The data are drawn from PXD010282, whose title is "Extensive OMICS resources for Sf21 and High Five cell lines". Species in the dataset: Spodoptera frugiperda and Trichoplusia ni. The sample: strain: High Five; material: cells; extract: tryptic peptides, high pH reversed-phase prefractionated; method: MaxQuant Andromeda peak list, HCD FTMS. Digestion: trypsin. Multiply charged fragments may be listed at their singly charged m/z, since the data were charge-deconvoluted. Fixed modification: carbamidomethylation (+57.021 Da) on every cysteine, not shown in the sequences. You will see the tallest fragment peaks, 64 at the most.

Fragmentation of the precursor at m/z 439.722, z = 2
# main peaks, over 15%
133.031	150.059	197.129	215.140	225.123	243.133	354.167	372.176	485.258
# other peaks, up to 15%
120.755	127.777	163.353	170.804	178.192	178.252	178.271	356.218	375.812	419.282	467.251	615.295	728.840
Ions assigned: 150.059 (y1), 243.133 (b2), 372.176 (b3), 354.167 (b3-H2O), 485.258 (b4), 225.123 (b2-H2O), 215.140 (a2), 467.251 (b4-H2O), 356.218 (int. LEI)
Proposed peptide: ELEILMM
How sure: 0.95
Could also be: none
Mods: none | Formula: C38H67N7O12S2 | Calculated mass: 877.4289 Da | Explained intensity: 68% | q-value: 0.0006 | Termini: one end was not made by the enzyme | Order not fixed by the main ion series: E1-L2, L5-M6